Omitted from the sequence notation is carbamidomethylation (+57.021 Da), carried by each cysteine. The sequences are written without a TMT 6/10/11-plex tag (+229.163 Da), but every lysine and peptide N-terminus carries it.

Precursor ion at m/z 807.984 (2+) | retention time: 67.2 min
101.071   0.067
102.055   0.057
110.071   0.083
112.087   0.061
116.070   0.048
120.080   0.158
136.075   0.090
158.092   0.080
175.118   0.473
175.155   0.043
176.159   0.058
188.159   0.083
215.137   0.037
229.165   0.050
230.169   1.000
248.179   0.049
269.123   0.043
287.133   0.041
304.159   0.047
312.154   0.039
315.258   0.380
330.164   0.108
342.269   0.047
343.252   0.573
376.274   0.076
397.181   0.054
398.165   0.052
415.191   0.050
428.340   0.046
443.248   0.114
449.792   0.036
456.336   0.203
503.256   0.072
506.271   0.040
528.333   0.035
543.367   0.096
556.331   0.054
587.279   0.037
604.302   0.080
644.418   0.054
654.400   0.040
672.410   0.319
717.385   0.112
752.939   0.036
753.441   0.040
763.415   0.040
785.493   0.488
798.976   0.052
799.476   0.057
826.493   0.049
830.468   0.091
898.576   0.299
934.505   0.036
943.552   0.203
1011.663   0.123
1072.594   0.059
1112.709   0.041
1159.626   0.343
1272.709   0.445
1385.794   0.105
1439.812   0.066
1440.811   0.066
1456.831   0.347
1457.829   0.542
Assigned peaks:
ion	m/z
y1	175.118
y2	304.159
y4	503.256
y5	604.302
y6	717.385
y7	830.468
y8	943.552
y9	1072.594
y10	1159.626
y11	1272.709
b1	343.252
b2	456.336
b3	543.367
b4	672.410
b5	785.493
b6	898.576
b7	1011.663
b8	1112.709
y1-NH3	158.092
y2-NH3	287.133
y3-NH3	415.191
y5-NH3	587.279
b4-H2O	654.400
a1	315.258
a2	428.340
a4	644.418
p-H2O^2+	798.976
p-NH3^2+	799.476
int. LT	215.137
int. ISE-H2O	312.154
int. ISE	330.164
int. ISEL	443.248
imm. Q	101.071
imm. E	102.055
imm. R-NH3	112.087
cleaved tag	230.169
Suggested sequence: IISELILTAQER
Estimated probability: 0.99
Other possibilities: none close
Modified residues: only the fixed ones
Molecular formula: C69[13C]4H128N17[15N]O22
Monoisotopic mass: 1613.9555 Da
Intensity explained: 72%
Backbone bonds with an ion: 10 of 11
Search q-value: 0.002
Protein: Far upstream element-binding protein 3 (FUBP3, Q96I24)
Species: Homo sapiens

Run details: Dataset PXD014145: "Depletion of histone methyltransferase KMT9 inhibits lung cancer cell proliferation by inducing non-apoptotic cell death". Species of origin: Homo sapiens. Sample conditions: strain: A549; material: cells; time: 3 days after transfection; medium: DMEM with 10% fetal calf serum; mixed conditions: siControl and siKMT9alpha knock-down, 4 replicates each. Proteolysis was carried out with trypsin. The spectra come from Q Exactive, and fragmentation was by HCD.